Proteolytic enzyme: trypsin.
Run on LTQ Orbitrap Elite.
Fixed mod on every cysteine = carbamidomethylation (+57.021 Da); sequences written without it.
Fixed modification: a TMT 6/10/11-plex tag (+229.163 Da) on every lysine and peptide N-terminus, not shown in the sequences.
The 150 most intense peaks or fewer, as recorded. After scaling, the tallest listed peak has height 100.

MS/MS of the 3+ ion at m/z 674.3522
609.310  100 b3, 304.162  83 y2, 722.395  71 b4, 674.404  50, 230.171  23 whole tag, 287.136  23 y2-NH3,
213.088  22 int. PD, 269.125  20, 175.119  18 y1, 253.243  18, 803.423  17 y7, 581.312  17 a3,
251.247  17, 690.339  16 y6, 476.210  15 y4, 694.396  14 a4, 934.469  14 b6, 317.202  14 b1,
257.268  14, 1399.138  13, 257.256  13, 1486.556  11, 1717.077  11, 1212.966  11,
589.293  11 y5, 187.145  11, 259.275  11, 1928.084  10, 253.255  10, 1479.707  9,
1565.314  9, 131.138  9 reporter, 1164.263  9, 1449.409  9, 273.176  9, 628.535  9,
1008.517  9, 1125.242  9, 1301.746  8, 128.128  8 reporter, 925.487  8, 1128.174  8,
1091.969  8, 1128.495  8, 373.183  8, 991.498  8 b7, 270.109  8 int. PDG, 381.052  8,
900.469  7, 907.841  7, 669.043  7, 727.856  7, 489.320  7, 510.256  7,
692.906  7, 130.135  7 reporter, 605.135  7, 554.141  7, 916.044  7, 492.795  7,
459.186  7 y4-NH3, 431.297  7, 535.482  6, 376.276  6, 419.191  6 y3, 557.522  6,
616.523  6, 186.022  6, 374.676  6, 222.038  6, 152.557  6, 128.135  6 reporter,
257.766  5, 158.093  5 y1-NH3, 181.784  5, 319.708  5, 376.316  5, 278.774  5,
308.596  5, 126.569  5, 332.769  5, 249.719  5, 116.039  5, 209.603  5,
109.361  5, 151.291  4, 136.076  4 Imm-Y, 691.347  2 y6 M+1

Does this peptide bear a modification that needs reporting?
Negative.

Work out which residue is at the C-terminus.
Residue: arginine (R).

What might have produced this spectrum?
SYELPDGQVITIGDER - secure

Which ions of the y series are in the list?
y1, y2, y3, y4, y5, y6 and y7.

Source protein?
Actin (MGAL_10B057782, A0A8B6E8X9), residues 13 to 28.